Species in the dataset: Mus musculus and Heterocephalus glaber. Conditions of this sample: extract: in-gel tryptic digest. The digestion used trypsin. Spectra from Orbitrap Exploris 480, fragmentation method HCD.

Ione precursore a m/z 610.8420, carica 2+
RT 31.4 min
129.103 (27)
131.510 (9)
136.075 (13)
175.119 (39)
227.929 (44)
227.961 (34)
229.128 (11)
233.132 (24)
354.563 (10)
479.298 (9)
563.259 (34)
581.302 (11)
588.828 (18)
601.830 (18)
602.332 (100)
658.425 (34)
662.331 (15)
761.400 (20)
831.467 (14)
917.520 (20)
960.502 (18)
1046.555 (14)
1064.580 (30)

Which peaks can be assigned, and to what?
175.119 is y1, 658.425 is y6, 917.520 is y9, 1064.580 is y10, 563.259 is b5, 662.331 is b6, 761.400 is b7, 1046.555 is b10, 229.128 is y2-NH3, 601.830 is prec-H2O^2, 602.332 is prec-NH3^2

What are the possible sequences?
{"RFSGDVVLTAR": "99%"}